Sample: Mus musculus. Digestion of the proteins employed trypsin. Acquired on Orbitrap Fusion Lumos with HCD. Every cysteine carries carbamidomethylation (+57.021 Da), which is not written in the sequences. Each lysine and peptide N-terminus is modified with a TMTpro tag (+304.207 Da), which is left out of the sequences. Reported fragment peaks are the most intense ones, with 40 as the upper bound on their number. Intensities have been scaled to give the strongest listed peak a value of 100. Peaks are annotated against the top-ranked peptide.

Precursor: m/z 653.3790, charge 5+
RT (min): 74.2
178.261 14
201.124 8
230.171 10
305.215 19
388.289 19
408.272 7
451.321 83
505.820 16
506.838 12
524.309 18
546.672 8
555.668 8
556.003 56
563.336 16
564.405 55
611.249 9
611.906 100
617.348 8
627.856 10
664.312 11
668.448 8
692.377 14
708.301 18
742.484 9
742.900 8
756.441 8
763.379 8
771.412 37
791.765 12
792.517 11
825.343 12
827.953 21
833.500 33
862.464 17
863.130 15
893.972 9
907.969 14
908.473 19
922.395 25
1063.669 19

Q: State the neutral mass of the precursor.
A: By the relation M = (m/z − 1.00728) × 5, M is 3261.859 Da.

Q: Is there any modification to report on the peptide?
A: Negative.

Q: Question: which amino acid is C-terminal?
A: Lysine, symbol K.

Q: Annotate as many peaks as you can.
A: cleaved tag 305.22; y5+++ 408.27; y1 451.32; b3++ 505.82; y3++ 506.84; b4++ 563.34; y5++ 611.91; b5++ 627.86; y6++ 668.45; b6++ 692.38; b7++ 742.90; b8++ 771.41; b9++ 827.95; b10++ 907.97; b10++ 13C 908.47

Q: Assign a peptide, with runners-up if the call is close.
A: CIKDEETGLCLLPLKEK
Conf.: high
Other candidates: none

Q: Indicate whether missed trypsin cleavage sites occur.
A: Cleavage did not occur after K3 and K15; the total is 2.

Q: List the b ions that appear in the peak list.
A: b3, b4, b5, b6, b7, b8, b9 and b10.